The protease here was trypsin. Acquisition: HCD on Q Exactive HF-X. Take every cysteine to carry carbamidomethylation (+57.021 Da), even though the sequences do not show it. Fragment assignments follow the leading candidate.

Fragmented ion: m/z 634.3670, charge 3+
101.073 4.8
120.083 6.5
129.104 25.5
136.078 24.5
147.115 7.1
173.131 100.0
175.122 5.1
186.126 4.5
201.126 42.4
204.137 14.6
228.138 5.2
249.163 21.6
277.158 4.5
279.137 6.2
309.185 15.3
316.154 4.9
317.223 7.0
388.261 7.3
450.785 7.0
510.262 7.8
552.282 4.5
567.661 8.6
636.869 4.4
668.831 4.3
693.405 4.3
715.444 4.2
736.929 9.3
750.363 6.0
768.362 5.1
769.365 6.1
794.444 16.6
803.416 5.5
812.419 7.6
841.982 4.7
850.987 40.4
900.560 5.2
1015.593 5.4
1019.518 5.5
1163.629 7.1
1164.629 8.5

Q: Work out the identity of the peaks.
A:
  129.104 y1-H2O
  147.115 y1
  173.131 a2
  186.126 y2-H2O
  201.126 b2
  204.137 y2
  316.154 internal LDS
  317.223 y3
  388.261 y4
  450.785 y9++
  567.661 y16+++
  636.869 y12++
  715.444 y7
  736.929 y14++
  794.444 y15++
  841.982 y16-H2O++
  850.987 y16++
  900.560 y9
  1015.593 y10

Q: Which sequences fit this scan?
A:
1) TVLDSLKEN(deam)GKDVIAIGK	confident